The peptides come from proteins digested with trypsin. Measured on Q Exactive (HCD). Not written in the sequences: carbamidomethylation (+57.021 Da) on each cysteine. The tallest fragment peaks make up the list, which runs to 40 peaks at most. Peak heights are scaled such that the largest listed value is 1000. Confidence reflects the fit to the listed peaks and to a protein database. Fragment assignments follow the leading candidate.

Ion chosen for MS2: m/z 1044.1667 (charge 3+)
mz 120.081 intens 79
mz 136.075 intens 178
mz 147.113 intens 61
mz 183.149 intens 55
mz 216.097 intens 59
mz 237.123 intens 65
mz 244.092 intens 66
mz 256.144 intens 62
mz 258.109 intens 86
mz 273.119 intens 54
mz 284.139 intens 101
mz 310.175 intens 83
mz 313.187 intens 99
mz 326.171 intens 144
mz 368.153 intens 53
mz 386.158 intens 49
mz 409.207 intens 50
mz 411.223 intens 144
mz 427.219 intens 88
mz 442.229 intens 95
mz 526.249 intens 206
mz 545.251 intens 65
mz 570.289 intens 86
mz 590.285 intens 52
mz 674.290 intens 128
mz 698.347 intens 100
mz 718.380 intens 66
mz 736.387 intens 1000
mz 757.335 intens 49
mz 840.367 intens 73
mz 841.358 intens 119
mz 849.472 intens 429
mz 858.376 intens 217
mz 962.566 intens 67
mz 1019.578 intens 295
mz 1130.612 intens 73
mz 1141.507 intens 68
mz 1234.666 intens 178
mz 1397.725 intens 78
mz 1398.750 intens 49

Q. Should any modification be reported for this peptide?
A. No, none to report.

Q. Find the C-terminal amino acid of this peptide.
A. K (lysine).

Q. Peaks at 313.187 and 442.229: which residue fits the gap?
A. The two peaks differ by 129.042; this matches glutamate (E), residue mass 129.043.

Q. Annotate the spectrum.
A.
y6	736.387
y7	849.472
y9	1019.578
b8	858.376
y4	526.249
Y immonium	136.075
y11	1234.666
y3	411.223
internal-PID	326.171
internal-PWFNE	674.290
b8-NH3	841.358
internal-PW	284.139
b7	698.347
b3	313.187
b4	442.229
internal-PIDT	427.219
b5	570.289
internal-QE	258.109
y2	310.175
F immonium	120.081
y12	1397.725
b8-H2O	840.367
y10-NH3	1130.612
b10	1141.507
internal-NE	244.092
y6-H2O	718.380
internal-PWFN	545.251
internal-PW-CO	256.144
y1	147.113
internal-SQ	216.097
internal-SQG	273.119
internal-PIDTY	590.285

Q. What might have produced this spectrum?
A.
1. LAQEQGACPWFNETTYSQGILPIDTYK (firm)

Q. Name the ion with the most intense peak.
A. At m/z 736.387 the ion is y6, which denotes the last 6 residues (PIDTYK), charge 1+.

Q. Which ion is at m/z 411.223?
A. The peak at m/z 411.223 is the ion y3, which here means the last 3 residues (TYK), charge 1+.